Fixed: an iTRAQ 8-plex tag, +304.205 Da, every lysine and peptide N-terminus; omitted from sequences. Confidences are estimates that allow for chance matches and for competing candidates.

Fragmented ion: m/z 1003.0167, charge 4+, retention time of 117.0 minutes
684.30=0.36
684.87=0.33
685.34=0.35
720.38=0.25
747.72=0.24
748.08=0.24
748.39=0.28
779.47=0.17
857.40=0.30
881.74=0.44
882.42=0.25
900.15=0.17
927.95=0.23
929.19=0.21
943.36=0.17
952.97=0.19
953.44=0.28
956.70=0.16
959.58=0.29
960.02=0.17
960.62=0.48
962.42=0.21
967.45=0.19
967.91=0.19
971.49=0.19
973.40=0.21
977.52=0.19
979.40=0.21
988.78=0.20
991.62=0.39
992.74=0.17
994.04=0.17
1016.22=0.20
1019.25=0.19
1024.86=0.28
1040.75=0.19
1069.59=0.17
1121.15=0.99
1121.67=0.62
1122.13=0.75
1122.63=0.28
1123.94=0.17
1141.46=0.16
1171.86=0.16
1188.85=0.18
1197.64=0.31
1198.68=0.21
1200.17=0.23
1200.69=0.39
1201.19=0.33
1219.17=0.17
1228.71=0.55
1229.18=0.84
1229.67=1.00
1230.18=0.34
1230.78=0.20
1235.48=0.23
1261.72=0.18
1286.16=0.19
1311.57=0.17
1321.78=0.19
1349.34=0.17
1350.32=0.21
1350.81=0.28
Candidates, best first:
* FGQ[+0.9840]AATMEGIGAIGGTPPAFNRPAPGAEFAPNKR with an M+1 precursor 25%
* FGQ[+0.9840]AATMEGIGAIGGTPPAFN[+0.9840]RPAPGAEFAPNKR 15%
* FGQAATMEGIGAIGGTPPAFN[+0.9840]RPAPGAEFAPNKR with an M+1 precursor 10%
Precursor neutral mass: 4008.038 Da (M+1 peak)
Assigned peaks (top candidate):
684.30=0.36 = ?
684.87=0.33 = ?
685.34=0.35 = ?
720.38=0.25 = ?
747.72=0.24 = ?
748.08=0.24 = ?
748.39=0.28 = ?
779.47=0.17 = ?
857.40=0.30 = ?
881.74=0.44 = ?
882.42=0.25 = ?
900.15=0.17 = ?
927.95=0.23 = ?
929.19=0.21 = ?
943.36=0.17 = ?
952.97=0.19 = ?
953.44=0.28 = ?
956.70=0.16 = ?
959.58=0.29 = ?
960.02=0.17 = ?
960.62=0.48 = ?
962.42=0.21 = ?
967.45=0.19 = ?
967.91=0.19 = ?
971.49=0.19 = ?
973.40=0.21 = ?
977.52=0.19 = ?
979.40=0.21 = ?
988.78=0.20 = y15++
991.62=0.39 = ?
992.74=0.17 = ?
994.04=0.17 = ?
1016.22=0.20 = ?
1019.25=0.19 = ?
1024.86=0.28 = ?
1040.75=0.19 = ?
1069.59=0.17 = ?
1121.15=0.99 = y18++
1121.67=0.62 = ?
1122.13=0.75 = ?
1122.63=0.28 = ?
1123.94=0.17 = ?
1141.46=0.16 = b8+
1171.86=0.16 = y19++
1188.85=0.18 = ?
1197.64=0.31 = ?
1198.68=0.21 = ?
1200.17=0.23 = y20++
1200.69=0.39 = ?
1201.19=0.33 = ?
1219.17=0.17 = ?
1228.71=0.55 = y21++
1229.18=0.84 = ?
1229.67=1.00 = ?
1230.18=0.34 = ?
1230.78=0.20 = ?
1235.48=0.23 = ?
1261.72=0.18 = ?
1286.16=0.19 = ?
1311.57=0.17 = b10+
1321.78=0.19 = ?
1349.34=0.17 = y24++ or b25-H2O++
1350.32=0.21 = ?
1350.81=0.28 = ?

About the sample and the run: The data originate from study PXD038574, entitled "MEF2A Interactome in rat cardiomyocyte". Sample source (organism): Rattus norvegicus. Sample conditions: strain: Sprague Dawley; material: primary neonatal cardiomyocytes; treatment: anti-Flag immunoprecipitation; medium: DMEM/F12 with 10% fetal bovine serum; mixed conditions: 3 Flag-MEF2A transfected and 3 non-transfected control IPs. Digestion: trypsin. Fragment spectra were generated by CID and measured on Orbitrap Fusion. Fragments were measured at unit resolution, so match them within 0.5 m/z.